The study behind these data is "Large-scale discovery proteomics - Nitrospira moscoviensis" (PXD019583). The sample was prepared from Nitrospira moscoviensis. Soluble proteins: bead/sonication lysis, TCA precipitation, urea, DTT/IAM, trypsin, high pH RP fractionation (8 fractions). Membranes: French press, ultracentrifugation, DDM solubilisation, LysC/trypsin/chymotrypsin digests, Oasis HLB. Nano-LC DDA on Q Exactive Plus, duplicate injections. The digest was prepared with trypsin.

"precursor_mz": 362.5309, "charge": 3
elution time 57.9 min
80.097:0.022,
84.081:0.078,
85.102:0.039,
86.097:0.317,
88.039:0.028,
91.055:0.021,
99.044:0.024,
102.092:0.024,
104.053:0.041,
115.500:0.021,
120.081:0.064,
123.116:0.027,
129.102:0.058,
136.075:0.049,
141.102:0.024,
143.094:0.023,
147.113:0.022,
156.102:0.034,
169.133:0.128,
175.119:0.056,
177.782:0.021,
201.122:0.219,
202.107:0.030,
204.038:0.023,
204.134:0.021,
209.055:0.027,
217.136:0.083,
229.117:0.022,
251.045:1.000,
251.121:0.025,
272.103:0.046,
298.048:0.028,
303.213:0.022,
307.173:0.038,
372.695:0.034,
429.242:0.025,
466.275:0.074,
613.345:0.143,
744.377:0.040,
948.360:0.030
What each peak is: 175.119 = y1 +R, 303.213 = y2 +K, 466.275 = y3 +Y, 613.345 = y4 +F, 307.173 = y4++, 744.377 = y5 +M, 372.695 = y5++, 429.242 = y6++ +L, 229.117 = b2 +DL, 88.039 = a1, 201.122 = a2, 84.081 = immonium K-NH3, 86.097 = immonium L/I, 104.053 = immonium M, 120.081 = immonium F, 136.075 = immonium Y
Plausible peptides:
1. DLLMFYKR: 99%
Monoisotopic mass: 1084.5739 Da | Error: -2.8 ppm | Intensity explained: 41% | Bond coverage: 6 of 7 | Taxon: Nitrospira moscoviensis | Precursor neutral mass: 1084.571 Da